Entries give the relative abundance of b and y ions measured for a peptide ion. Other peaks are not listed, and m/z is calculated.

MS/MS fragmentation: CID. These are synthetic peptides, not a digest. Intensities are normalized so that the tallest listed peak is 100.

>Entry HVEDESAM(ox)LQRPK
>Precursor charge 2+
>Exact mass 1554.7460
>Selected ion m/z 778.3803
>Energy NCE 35
peak_mz  RelativeIntensity [%]  label
237.135  45  b2
244.166  18  y2
400.267  49  y3
430.245  15  y7²⁺
481.204  69  b4
528.325  28  y4
595.795  15  y10²⁺
610.247  46  b5
641.409  32  y5
660.317  39  y11²⁺
705.328  8  b12²⁺
709.851  28  y12²⁺
768.316  15  b7
788.445  15  y6
859.482  17  y7
915.351  16  b8
946.514  45  y8
1028.435  25  b9
1075.556  41  y9
1156.494  53  b10
1190.583  36  y10
1312.595  21  b11
1319.626  100  y11

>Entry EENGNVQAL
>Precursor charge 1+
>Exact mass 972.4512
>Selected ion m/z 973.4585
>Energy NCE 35
peak_mz  RelativeIntensity [%]  label
331.198  9  y3
373.135  1  b3
430.157  8  b4
430.266  8  y4
544.200  17  b5
544.309  17  y5
601.330  8  y6
643.268  89  b6
715.373  45  y7
771.327  74  b7
842.364  100  b8
844.416  2  y8

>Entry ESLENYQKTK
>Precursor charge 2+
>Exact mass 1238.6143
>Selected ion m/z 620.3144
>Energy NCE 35
peak_mz  RelativeIntensity [%]  label
217.082  5  b2
248.160  28  y2
330.166  3  b3
334.192  1  y5²⁺
376.255  24  y3
391.214  9  y6²⁺
455.735  8  y7²⁺
459.209  8  b4
504.314  33  y4
512.277  83  y8²⁺
547.262  16  b9²⁺
555.793  65  y9²⁺
573.251  3  b5
667.377  40  y5
736.315  7  b6
781.420  100  y6
864.373  9  b7
910.463  63  y7
992.468  10  b8
1023.547  16  y8
1093.516  26  b9
1110.579  2  y9